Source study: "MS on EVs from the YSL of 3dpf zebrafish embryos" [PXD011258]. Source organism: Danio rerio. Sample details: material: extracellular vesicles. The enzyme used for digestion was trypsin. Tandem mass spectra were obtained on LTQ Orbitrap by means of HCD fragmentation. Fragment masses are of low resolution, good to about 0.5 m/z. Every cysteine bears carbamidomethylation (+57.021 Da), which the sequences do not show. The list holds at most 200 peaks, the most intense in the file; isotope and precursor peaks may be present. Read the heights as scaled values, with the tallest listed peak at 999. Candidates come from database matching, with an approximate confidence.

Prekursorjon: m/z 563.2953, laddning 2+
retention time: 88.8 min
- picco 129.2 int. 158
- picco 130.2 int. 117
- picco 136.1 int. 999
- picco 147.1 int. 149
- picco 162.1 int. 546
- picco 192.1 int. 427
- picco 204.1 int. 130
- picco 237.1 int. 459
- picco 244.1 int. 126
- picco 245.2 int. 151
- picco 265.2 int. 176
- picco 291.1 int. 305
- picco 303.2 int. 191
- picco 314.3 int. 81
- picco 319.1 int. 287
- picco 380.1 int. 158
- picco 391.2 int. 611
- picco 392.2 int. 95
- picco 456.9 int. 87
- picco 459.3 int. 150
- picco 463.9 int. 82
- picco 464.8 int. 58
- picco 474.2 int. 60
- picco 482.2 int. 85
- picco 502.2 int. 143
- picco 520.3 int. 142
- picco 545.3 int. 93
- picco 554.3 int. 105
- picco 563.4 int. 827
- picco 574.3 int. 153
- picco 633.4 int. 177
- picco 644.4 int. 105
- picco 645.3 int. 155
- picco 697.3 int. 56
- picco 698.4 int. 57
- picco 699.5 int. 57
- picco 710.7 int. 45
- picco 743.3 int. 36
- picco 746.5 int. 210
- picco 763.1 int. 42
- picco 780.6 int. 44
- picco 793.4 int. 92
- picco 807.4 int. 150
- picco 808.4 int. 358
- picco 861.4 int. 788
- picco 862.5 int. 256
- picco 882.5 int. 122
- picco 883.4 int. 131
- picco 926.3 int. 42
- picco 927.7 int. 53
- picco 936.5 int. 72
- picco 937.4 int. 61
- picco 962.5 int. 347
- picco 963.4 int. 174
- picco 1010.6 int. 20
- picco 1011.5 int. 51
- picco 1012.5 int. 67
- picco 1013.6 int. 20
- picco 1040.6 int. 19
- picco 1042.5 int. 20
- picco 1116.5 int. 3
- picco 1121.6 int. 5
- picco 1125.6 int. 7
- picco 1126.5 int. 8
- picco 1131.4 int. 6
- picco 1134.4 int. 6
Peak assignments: y1 147.1, y3 391.2, y4 520.3, y5 633.4, y6 746.5, y7 861.4, y8 962.5, b2 265.2, b3 380.1, y4-18 502.2, a2 237.1, parent-18^2 554.3, y3 M+1 392.2, y7 M+1 862.5, y8 M+1 963.4
Ranking:
- YTDLLEPFK: very strong, 99%
PTMs: none | Calculated monoisotopic mass: 1124.5754 Da | Cleavages seen: 7 of 8 | Protein: Uncharacterized protein col6a3 isoform X1 (col6a3, A0AC58GGD6) | Protein positions: 12479-12487 | Taxon: Danio rerio | Measured neutral mass: 1124.576 Da | Stretches of unproven order: P7-F8